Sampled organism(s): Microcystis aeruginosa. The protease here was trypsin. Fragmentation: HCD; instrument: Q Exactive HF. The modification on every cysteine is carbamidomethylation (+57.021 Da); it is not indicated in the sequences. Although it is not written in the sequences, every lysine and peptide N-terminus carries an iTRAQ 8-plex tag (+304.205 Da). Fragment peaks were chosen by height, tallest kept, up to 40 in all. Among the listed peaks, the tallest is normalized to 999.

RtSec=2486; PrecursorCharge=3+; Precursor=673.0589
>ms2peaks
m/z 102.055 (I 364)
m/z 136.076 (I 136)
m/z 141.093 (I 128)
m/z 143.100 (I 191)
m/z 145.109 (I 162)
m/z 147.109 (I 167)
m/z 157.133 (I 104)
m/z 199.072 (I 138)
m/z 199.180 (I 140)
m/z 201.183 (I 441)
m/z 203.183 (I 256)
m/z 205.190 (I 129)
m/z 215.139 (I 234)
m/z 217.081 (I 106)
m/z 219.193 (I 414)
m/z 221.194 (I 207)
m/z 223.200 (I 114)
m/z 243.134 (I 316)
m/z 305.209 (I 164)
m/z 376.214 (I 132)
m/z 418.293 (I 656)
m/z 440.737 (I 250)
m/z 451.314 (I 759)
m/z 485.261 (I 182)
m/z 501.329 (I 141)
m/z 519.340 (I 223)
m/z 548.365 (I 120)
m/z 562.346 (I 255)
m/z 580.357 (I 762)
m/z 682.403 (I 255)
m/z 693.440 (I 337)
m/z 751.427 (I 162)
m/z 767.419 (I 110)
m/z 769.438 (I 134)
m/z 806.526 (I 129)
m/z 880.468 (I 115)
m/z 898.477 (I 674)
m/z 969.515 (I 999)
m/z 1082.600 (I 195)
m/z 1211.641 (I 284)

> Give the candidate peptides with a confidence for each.
ITYSEAIELLEK (secure, 99%)

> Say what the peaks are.
451.314: y_1 +K; 580.357: y_2 +E; 693.440: y_3 +L; 806.526: y_4 +L; 418.293: b_1 +I; 519.340: b_2 +T; 682.403: b_3 +Y; 769.438: b_4 +S; 898.477: b_5 +E; 969.515: b_6 +A; 1082.600: b_7 +I; 1211.641: b_8 +E; 562.346: y_2-H2O; 501.329: b_2-H2O; 751.427: b_4-H2O; 880.468: b_5-H2O; 199.072: SE-H2O internal; 215.139: IE-CO internal; 217.081: SE internal; 243.134: IE internal; 485.261: ELLE internal; 102.055: imm(E); 136.076: imm(Y); 305.209: intact tag

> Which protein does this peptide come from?
Asparagine--tRNA ligase (asnS, B0JN99), residues 299 to 310.

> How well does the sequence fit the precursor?
With a calculated m/z of 673.0608, the error comes to -2.8 ppm.

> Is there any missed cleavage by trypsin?
Missed cleavages: none.